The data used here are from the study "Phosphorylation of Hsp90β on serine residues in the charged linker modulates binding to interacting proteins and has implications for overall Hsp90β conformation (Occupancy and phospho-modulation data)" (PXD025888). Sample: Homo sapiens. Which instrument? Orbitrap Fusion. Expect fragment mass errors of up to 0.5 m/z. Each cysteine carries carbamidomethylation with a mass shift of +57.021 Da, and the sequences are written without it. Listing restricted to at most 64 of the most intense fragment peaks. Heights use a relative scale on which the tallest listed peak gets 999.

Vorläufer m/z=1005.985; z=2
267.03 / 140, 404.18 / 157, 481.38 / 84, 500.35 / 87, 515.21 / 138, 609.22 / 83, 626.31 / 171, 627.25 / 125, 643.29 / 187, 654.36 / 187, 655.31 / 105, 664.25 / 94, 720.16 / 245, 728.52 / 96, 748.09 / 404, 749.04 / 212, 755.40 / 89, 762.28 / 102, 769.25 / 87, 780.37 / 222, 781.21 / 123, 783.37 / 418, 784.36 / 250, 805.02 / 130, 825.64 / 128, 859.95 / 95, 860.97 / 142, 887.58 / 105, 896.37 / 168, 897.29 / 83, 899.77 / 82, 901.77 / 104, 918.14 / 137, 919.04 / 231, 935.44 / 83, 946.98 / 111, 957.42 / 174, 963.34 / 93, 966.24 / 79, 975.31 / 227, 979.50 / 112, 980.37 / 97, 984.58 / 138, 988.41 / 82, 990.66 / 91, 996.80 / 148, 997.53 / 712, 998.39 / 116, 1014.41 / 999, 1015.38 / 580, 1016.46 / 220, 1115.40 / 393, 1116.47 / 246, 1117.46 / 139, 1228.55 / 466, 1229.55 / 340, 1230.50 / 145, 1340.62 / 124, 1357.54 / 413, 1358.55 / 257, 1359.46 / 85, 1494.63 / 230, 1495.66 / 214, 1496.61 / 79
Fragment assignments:
ion	m/z
y5	515.21
y6 +Q	643.29
y7 +H	780.37
y9 +PH	1014.41
y10 +T	1115.40
y11 +L	1228.55
y12 +E	1357.54
y13 +H	1494.63
y13²⁺	748.09
y16²⁺ +TQL	919.04
b4	404.18
b6 +LH	654.36
b7 +E	783.37
b8 +L	896.37
y7-H2O	762.28
b5-NH3	500.35
b9-H2O	979.50
a7	755.40
a6 or y6-NH3	626.31
y12-NH3 or a12	1340.62
precursor-H2O²⁺	996.80
b6 isotope	655.31
y7 isotope	781.21
b7 isotope	784.36
b8 isotope	897.29
y9 isotope	1015.38
y10 isotope	1116.47
y11 isotope	1229.55
y12 isotope	1358.55
y13 isotope	1495.66
Likeliest peptide: SSTQLHELTPHHQSGGER(+10.01) - 99%
Mods: a heavy SILAC label on R18 | Elemental formula: C76[13C]6H129N25[15N]4O30 | Intensity explained: 62% | Bonds covered: 10 of 17 | Source protein: Structural maintenance of chromosomes protein 5 (SMC5, Q8IY18) | Measured neutral mass: 2009.955 Da